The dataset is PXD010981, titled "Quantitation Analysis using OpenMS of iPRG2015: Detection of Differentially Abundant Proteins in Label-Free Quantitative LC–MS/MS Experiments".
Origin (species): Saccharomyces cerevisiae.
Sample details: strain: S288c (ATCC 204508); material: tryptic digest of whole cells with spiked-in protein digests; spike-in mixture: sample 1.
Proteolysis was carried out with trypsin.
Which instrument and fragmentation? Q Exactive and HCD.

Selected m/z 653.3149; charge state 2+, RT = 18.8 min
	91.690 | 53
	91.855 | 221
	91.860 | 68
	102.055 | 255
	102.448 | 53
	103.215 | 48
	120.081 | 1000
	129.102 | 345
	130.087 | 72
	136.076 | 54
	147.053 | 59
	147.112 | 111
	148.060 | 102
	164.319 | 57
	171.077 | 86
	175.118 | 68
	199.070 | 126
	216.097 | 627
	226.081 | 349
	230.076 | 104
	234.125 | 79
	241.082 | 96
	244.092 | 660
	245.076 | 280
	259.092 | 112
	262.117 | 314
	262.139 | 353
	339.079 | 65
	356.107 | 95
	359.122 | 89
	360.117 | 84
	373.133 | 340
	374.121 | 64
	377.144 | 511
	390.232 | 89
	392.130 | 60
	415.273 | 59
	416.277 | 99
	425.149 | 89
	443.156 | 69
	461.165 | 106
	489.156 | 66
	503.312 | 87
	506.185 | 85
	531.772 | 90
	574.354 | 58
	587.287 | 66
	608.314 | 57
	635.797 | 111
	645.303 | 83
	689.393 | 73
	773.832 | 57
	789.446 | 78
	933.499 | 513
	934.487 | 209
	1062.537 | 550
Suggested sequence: NEEGSTNALKDK (confidence 0.99)
Calculated mass: 1304.6208 Da
Precursor mass error: -4.3 ppm
Intensity explained: 51%
Backbone bonds with an ion: 8 of 11
Protein match: Nucleolar protein 13 (NOP13, P53883)
Precursor neutral mass: 1304.615 Da
Fragment ions:
* 147.112 = y1
* 262.139 = y2
* 390.232 = y3
* 503.312 = y4
* 574.354 = y5
* 789.446 = y7
* 933.499 = y9
* 1062.537 = y10
* 531.772 = y10(2+)
* 244.092 = b2
* 373.133 = b3
* 129.102 = y1-18
* 130.087 = y1-17
* 587.287 = y11-18(2+)
* 226.081 = b2-18
* 356.107 = b3-17
* 216.097 = a2
* 241.082 = EE-18 internal
* 259.092 = EE internal
* 102.055 = imm E